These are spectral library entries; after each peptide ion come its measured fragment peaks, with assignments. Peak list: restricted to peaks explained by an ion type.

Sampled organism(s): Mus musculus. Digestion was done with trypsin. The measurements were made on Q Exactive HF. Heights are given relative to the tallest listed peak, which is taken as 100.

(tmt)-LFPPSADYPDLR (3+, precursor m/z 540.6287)
(753.449 4) = b5-H2O
(663.347 16) = y5
(587.375 3) = b3
(500.283 12) = y4
(490.323 100) = b2
(483.255 6) = y4-NH3
(468.210 4) = int PPSAD
(462.328 17) = a2
(403.229 4) = y3
(371.157 4) = int PSAD
(343.254 60) = b1
(326.171 4) = int PDL
(315.259 17) = a1
(288.203 77) = y2
(271.177 7) = y2-NH3
(230.171 34) = whole tag
(213.087 8) = int PD
(185.092 4) = int PS
(175.119 22) = y1
(167.082 3) = int PS-H2O
(158.093 7) = y1-NH3
(136.076 35) = immonium Y
(120.081 15) = immonium F
Match probability: 0.99

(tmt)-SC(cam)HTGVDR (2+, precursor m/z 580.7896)
(986.463 12) = b7
(844.373 6) = y7
(772.364 9) = b5
(684.344 9) = y6
(614.294 16) = b3
(586.298 20) = a3
(571.783 9) = p-H2O 2+
(547.286 10) = y5
(493.734 7) = b7 2+
(477.233 23) = b2
(449.238 11) = a2
(446.237 9) = y4
(386.685 12) = b5 2+
(377.679 16) = b5-H2O 2+
(358.174 9) = b4 2+
(349.168 13) = b4-H2O 2+
(317.203 16) = b1
(298.097 11) = int C(cam)H
(289.208 8) = a1
(273.120 14) = y2-NH3
(230.171 40) = whole tag
(175.119 100) = y1
(158.093 13) = y1-NH3
(112.088 8) = immonium R-NH3
(110.072 27) = immonium H
Match probability: 0.99